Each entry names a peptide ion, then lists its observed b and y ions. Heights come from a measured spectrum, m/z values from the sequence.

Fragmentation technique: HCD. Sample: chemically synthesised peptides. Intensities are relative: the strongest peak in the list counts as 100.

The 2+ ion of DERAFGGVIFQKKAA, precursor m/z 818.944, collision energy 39
161.092 2 y2
245.077 14 b2
289.187 56 y3
367.167 3 b7++
401.178 21 b3
416.701 3 b8++
417.282 17 y4
472.215 9 b4
619.283 4 b5
733.326 33 b7
774.420 11 b14++
832.395 100 b8
945.479 66 b9
1092.547 27 b10
1220.606 23 b11
1348.701 12 b12

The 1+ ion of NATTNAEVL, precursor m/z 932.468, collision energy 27
132.102 1 y1
186.087 40 b2
231.170 3 y2
287.135 36 b3
360.213 3 y3
388.183 33 b4
431.250 3 y4
502.226 19 b5
545.293 7 y5
573.263 100 b6
646.341 5 y6
702.305 77 b7
747.388 5 y7
801.374 42 b8

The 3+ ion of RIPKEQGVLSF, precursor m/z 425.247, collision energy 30
166.086 100 y1
253.118 21 y2
270.192 23 b2
312.695 1 b5++
367.245 2 b3
376.724 3 b6++
405.235 3 b7++
454.769 8 b8++
495.340 4 b4
511.311 5 b9++
554.827 3 b10++
624.383 3 b5
752.441 4 b6
809.463 2 b7
908.531 1 b8

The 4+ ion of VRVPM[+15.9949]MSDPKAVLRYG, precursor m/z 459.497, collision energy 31
226.653 7 b4++
256.177 12 b2
300.170 10 b5++
355.245 39 b3
395.204 5 y3
403.748 15 y7++
452.274 100 y8++
466.720 4 b8++
508.288 14 y4
553.304 7 y10++
599.333 25 b5
607.356 15 y5
618.824 18 y11++
678.393 61 y6
730.374 5 b6
806.488 12 y7
903.541 4 y8

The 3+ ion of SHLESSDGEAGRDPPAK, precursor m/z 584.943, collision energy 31
147.113 10 y1
218.150 1 y2
225.098 58 b2
315.203 6 y3
338.182 21 b3
406.225 8 y8++
412.255 100 y4
467.225 7 b4
499.257 4 y10++
554.257 3 b5
600.286 3 y12++
613.773 2 b12++
643.802 9 y13++
671.287 75 b13++
708.323 16 y14++
719.813 7 b14++
764.866 36 y15++
768.340 3 b15++
803.858 5 b16++
811.442 3 y8